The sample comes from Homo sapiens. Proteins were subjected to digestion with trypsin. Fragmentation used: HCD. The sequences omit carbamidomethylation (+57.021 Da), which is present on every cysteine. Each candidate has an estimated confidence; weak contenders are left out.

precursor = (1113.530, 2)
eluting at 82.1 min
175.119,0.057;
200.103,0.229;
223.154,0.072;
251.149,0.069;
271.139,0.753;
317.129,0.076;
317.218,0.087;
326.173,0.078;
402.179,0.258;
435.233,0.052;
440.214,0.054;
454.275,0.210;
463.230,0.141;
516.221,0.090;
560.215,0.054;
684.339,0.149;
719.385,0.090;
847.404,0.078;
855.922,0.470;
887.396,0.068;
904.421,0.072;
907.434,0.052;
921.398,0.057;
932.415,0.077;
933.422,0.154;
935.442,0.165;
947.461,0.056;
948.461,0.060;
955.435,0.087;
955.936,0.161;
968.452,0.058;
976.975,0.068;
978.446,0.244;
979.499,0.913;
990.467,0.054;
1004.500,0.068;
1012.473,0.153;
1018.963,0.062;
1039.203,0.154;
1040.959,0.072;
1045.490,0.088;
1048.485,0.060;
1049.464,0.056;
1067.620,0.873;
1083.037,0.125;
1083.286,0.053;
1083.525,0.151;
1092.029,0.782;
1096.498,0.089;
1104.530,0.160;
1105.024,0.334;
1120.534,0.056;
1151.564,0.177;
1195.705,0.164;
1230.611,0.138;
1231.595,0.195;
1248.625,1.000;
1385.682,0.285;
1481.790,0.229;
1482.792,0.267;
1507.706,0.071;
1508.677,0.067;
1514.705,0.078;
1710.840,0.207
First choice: [Carbamyl]-GVAMNPVEHPFGGGNHQHIGK (0.99)
Chemical formula: C96H144N32O28S
Monoisotopic mass: 2225.0549 Da
Explained intensity: 49%
Bonds covered: 12 of 20
Protein: Large ribosomal subunit protein uL2 (RPL8, P62917)
Residues: 201-221
Organism: Homo sapiens
Precursor neutral mass: 2225.045 Da
Explained peaks:
  1248.625 y12
  271.139 b3
  855.922 y16++
  1105.024 precursor-NH3++
  1385.682 y13
  402.179 b4
  978.446 b9
  200.103 b2
  454.275 y4
  1710.840 y16
  1231.595 y12-NH3
  1151.564 y11
  955.936 b18++ iso1
  1104.530 precursor-H2O++
  463.230 PVEH internal
  719.385 y6
  516.221 b5
  317.218 y3
  955.435 b18++
  847.404 y16-NH3++
  1514.705 y14
  317.129 AMN internal
  904.421 y17-NH3++
  223.154 HI-CO internal
  251.149 HI internal
  1004.500 y10
  440.214 NPVE internal